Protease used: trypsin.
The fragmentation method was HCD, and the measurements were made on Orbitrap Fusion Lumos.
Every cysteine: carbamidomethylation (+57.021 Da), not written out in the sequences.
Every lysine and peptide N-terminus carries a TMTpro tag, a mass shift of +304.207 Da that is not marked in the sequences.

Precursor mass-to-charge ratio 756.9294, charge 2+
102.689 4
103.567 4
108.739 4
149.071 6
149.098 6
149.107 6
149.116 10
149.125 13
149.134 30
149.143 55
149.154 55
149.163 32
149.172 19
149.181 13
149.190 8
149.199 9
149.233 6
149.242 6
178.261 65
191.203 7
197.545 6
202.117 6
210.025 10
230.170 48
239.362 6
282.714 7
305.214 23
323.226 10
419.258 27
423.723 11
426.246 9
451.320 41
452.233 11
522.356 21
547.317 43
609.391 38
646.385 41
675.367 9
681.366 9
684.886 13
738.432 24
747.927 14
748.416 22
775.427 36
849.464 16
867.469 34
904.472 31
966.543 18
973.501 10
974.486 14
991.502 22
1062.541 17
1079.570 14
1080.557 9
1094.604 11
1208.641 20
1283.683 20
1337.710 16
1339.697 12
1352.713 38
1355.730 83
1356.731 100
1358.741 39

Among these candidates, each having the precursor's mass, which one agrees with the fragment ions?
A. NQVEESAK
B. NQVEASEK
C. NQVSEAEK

Select A (NQVEESAK). Matched b and y ions: 14 for A, 10 for B and 8 for C.

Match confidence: confident
Fragment annotation: intact tag 305.214, b1 419.258, y1 451.320, y2 522.356, b2 547.317, y3 609.391, b3 646.385, y4 738.432, prec-H2O^2 747.927, prec-NH3^2 748.416, b4 775.427, y5-H2O 849.464, y5 867.469, b5 904.472, y6 966.543, b6 991.502, b7 1062.541, y7 1094.604